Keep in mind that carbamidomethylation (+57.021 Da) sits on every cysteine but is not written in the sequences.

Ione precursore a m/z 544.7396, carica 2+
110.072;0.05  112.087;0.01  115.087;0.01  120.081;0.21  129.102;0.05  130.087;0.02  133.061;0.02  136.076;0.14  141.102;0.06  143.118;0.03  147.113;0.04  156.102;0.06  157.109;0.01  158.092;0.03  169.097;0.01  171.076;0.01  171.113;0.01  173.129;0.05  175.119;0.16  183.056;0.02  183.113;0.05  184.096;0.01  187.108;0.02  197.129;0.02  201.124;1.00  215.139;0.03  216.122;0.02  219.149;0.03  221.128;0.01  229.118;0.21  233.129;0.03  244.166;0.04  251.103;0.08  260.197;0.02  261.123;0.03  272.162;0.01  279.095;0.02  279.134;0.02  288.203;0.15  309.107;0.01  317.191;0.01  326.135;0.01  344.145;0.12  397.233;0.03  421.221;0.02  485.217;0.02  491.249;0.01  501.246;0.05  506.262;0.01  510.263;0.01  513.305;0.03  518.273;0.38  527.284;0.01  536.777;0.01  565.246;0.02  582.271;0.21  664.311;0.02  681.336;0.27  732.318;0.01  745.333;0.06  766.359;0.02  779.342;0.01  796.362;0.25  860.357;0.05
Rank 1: DIDYPYM(ox)R
Chance of being right: 99%
Formula: C48H69N11O16S
Calculated monoisotopic mass: 1087.4644 Da
Precursor error: +0.2 ppm
Matched intensity: 70%
Backbone bonds with an ion: 5 of 7
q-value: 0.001
Residues whose order the peaks leave open: D1-I2, Y6-M7
Assignments: immonium R-NH3 at 112.087; immonium Y at 136.076; y1-H2O at 157.109; y1-NH3 at 158.092; y1 at 175.119; a2 at 201.124; b2 at 229.118; int YP-CO at 233.129; int DY-CO at 251.103; int YP at 261.123; int DY at 279.095; b3-H2O at 326.135; b3 at 344.145; y3-CH4SO at 421.221; y3 at 485.217; y4-CH4SO at 518.273; y4-NH3 at 565.246; y4 at 582.271; y5-CH4SO at 681.336; y5 at 745.333; y6-CH4SO at 796.362; y6 at 860.357

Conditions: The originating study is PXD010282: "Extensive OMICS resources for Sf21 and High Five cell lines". Species in the dataset: Spodoptera frugiperda and Trichoplusia ni. Experimental condition: strain: Sf21; material: cells; extract: tryptic peptides, high pH reversed-phase prefractionated; method: MaxQuant Andromeda peak list, HCD FTMS. The protein sample was treated with trypsin for digestion. Fragment peaks have been charge-reduced to 1+ wherever their charge could be determined.